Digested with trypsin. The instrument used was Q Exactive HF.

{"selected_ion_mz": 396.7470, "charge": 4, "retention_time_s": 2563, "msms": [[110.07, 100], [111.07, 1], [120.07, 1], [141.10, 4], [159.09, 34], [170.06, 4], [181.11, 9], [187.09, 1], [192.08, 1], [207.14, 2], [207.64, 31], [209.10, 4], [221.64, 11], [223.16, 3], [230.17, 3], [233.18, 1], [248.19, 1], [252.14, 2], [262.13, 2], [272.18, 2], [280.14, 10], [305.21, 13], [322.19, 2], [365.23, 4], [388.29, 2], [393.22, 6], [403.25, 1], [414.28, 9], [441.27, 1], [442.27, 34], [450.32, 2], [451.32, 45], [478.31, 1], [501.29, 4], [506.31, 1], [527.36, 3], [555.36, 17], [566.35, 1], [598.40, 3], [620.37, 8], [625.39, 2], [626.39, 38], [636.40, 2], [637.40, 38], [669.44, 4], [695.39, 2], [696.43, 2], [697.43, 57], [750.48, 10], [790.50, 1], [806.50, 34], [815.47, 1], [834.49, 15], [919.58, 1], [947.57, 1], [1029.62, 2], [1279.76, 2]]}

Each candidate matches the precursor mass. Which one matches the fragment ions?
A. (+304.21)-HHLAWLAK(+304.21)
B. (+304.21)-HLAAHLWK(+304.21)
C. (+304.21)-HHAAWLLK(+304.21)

Option B.

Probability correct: 99%
Fragment ions: 110.07 H immonium, 159.09 W immonium, 181.11 int. AH-CO, 209.10 int. AH, 221.64 b1 2+, 280.14 int. AAH, 305.21 cleaved tag, 322.19 int. AHL, 393.22 int. LAAH, 414.28 a1, 442.27 b1, 451.32 y1, 527.36 a2, 555.36 b2, 598.40 a3, 620.37 y2-NH3, 626.39 b3, 637.40 y2, 669.44 a4, 697.43 b4, 750.48 y3, 806.50 a5, 834.49 b5, 919.58 a6, 947.57 b6, 1029.62 y6